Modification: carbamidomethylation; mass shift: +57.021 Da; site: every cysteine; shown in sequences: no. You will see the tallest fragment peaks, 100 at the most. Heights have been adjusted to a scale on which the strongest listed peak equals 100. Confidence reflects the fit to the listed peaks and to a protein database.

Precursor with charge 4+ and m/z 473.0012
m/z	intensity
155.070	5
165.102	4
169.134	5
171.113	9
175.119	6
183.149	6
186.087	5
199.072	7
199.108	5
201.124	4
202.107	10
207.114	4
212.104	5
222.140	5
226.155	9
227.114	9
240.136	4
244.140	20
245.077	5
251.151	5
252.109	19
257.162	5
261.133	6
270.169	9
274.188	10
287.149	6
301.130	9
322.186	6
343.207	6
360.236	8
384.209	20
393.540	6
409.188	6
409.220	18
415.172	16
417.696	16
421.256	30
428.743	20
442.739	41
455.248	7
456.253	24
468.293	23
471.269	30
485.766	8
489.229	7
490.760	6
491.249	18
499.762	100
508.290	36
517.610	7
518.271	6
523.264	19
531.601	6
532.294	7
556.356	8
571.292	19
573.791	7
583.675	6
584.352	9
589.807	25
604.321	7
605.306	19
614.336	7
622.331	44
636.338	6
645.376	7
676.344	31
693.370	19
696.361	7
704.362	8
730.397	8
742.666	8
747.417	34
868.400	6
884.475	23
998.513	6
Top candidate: SRVQIYHNPTANSFRV
How sure: high, 99%
Runners-up: none found
Mods: none
Chemical formula: C83H129N27O24
Theoretical neutral mass: 1887.9704 Da
Mass error: +2.8 ppm
Cleavages seen: 12 of 15
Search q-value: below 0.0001
From protein: Vasodilator-stimulated phosphoprotein (Vasp, P70460)
Species: Mus musculus
Precursor neutral mass: 1887.976 Da
Residues the ladder does not order: S1-R2, P9-T10, R15-V16
Peak annotations: {"274.188": "y2", "421.256": "y3", "508.290": "y4", "622.331": "y5", "693.370": "y6", "244.140": "b2", "343.207": "b3", "471.269": "b4", "584.352": "b5", "747.417": "b6", "884.475": "b7", "442.739": "b7^2", "998.513": "b8", "499.762": "b8^2", "257.162": "y2-NH3", "604.321": "y5-H2O", "605.306": "y5-NH3", "676.344": "y6-NH3", "227.114": "b2-NH3", "730.397": "b6-NH3", "490.760": "b8-H2O^2", "491.249": "b8-NH3^2", "589.807": "b10-H2O^2", "556.356": "a5", "171.113": "int PT-CO", "186.087": "int AN", "199.108": "int PT", "212.104": "int NP", "252.109": "int HN", "301.130": "int YH", "415.172": "int YHN"}

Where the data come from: Digestion: none; peptides measured without protease treatment. Measured on Q Exactive.